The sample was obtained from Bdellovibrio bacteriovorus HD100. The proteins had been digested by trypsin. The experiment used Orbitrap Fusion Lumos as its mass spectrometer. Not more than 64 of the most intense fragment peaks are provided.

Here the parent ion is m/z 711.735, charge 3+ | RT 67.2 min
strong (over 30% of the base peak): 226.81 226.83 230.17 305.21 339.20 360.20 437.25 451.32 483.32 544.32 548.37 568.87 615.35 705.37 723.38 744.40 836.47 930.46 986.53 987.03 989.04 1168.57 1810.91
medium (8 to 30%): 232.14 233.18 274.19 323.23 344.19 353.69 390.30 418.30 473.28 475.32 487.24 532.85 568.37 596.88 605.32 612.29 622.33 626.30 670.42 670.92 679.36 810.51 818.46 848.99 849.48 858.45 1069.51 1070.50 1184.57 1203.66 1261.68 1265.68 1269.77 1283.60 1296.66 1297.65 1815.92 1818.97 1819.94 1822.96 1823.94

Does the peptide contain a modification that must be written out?
Yes, it is modified: a TMTpro tag on the N-terminus and a TMTpro tag on K2.

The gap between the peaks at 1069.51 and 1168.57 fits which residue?
Difference 99.06, in line with valine (V) (residue mass 99.07).

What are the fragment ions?
274.19 = y2 +VR, 437.25 = y3 +Y, 1069.51 = y11, 1168.57 = y12 +V, 1283.60 = y13 +D, 858.45 = y14²⁺ +K[TMTpro], 418.30 = b1 +[TMTpro]-L, 483.32 = b3²⁺ +K[TMTpro]D, 532.85 = b4²⁺ +V, 568.37 = b5²⁺ +A, 596.88 = b6²⁺ +G, 670.42 = b7²⁺ +F, 390.30 = a1, 305.21 = tag ion, 670.92 = b7²⁺ isotope

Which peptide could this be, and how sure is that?
[TMTpro]-LK[TMTpro]DVAGFGGGADYVR
Probability correct: 99%